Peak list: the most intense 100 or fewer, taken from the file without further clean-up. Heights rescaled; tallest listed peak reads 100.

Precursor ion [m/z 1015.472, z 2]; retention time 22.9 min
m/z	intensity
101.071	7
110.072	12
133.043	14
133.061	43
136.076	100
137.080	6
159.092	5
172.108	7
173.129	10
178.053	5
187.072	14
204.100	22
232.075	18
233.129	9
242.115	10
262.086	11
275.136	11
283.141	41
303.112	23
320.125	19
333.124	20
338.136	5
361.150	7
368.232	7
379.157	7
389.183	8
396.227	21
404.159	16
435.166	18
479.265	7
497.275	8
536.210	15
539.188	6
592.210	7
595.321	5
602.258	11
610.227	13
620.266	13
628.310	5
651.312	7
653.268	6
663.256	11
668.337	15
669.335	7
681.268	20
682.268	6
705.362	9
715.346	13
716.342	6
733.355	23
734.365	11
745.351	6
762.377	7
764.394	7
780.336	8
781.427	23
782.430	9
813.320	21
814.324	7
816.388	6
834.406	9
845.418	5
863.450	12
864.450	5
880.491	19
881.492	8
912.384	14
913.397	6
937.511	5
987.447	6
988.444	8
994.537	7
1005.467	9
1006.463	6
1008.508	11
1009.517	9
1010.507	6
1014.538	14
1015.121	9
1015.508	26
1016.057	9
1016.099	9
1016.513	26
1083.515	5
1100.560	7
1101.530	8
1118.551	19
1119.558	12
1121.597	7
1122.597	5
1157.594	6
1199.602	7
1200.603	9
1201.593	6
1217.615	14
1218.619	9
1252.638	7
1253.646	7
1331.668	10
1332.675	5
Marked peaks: 101.071 Imm-Q, 133.043 Imm-C(cam), 136.076 Imm-Y, 137.080 Imm-Y 13C, 187.072 y2-H2O, 283.141 PGQ internal, 303.112 GNM internal, 320.125 b3-H2O, 338.136 b3, 396.227 PGQI internal, 404.159 TGNM internal, 497.275 PGQIT internal, 602.258 b6-H2O, 620.266 b6, 705.362 a7, 715.346 b7-H2O, 733.355 b7, 816.388 b8-H2O, 834.406 b8, 987.447 b10-H2O, 988.444 b10-NH3, 1005.467 b10, 1006.463 b10 13C
Best candidate: SSYPGQITGNMIC(cam)VGFLEG (0.60) / SSYPGQITGNIMC(cam)VGFLEG (0.30)

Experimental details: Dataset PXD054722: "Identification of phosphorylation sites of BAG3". The sample is from Homo sapiens. Conditions of this sample: strain: HEK293; material: cells; genotype: BAG3-FLAG + empty Myc vector; extract: anti-FLAG immunoprecipitate, BAG3 gel band, trypsin digest. The proteins were cleaved with trypsin. How were the spectra acquired? On Q Exactive, using HCD.